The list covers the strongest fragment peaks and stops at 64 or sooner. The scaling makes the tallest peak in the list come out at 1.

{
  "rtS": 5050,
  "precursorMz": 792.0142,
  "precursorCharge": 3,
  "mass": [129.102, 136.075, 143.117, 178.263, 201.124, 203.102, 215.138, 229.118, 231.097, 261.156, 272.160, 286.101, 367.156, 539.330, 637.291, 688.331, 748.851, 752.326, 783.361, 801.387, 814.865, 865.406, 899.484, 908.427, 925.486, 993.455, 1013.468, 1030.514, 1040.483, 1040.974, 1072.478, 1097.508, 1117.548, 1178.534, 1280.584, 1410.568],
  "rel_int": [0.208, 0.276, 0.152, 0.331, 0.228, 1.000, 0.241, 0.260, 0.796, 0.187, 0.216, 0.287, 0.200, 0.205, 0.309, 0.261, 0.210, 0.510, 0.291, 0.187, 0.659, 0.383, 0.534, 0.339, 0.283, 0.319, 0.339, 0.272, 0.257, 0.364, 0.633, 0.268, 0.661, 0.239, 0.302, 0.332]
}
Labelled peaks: y5 (637.291) | y6 +D (752.326) | y7 +L (865.406) | y14^2+ (814.865) | y17^2+ +DEL (993.455) | y19^2+ +SA (1072.478) | b2 +TE (231.097) | b13 (1410.568) | y6-CH4SO (688.331) | y19-CH4SO^2+ (1040.483) | a2 (203.102)
Interpretation: TESADELPDHDAEVLDSIM[Oxidation]DR [highly likely]
PTMs: oxidation on M19
Formula: C96H152N26O42S
Calculated mass: 2373.0278 Da
Precursor mass error: -3.0 ppm
Share of listed intensity explained: 44%
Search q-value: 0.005
Precursor neutral mass: 2373.021 Da

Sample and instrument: The sample: organism: Saccharomyces cerevisiae. Peptides were generated by digestion with trypsin. The fragmentation method was HCD.